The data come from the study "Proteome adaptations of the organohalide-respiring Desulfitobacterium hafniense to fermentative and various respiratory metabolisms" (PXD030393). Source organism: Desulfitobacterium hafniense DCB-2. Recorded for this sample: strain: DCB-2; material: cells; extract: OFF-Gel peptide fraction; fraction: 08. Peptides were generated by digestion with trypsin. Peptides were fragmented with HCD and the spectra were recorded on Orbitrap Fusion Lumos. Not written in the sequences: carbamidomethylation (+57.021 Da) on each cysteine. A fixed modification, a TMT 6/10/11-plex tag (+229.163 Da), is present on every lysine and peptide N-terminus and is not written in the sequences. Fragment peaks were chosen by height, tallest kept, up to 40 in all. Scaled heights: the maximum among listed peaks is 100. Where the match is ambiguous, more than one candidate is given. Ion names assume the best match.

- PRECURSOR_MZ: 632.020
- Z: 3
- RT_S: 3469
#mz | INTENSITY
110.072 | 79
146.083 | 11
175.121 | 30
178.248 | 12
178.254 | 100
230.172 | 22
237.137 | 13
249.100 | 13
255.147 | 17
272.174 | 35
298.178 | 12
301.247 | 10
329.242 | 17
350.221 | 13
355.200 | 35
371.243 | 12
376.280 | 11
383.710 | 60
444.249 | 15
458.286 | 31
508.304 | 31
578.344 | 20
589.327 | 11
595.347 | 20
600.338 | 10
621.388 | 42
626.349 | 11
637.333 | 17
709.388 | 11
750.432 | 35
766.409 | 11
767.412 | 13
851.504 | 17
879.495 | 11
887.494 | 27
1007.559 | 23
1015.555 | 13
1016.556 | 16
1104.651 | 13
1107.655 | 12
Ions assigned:
- y1, 175.121
- y2, 272.174
- y3, 371.243
- y4, 508.304
- y5, 621.388
- y6, 750.432
- y7, 887.494
- y7++, 444.249
- y8, 1015.555
- b1, 329.242
- b2, 458.286
- b3, 595.347
- b3++, 298.178
- b4, 709.388
- b4++, 355.200
- b5, 766.409
- b5++, 383.710
- b6, 879.495
- b7, 1007.559
- b9++, 637.333
- y2-NH3, 255.147
- a1, 301.247
- a6, 851.504
- precursor-NH3+++, 626.349
- internal-HV, 237.137
- internal-IHV, 350.221
- Imm-H, 110.072
- tag ion, 230.172
- y8 isotope, 1016.556
Best candidate: VEHNGLQHEIHVPR
Estimated probability: 0.99
Molecular formula: C80[13C]4H133N26[15N]O23; Monoisotopic mass: 1893.0172 Da; Explained intensity: 75%; Bonds covered: 13 of 13; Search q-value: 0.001; Protein: 4Fe-4S ferredoxin iron-sulfur binding domain-containing protein (Dhaf_4394, B8FVJ7); Protein positions: 116-129; Residues the ladder does not order: none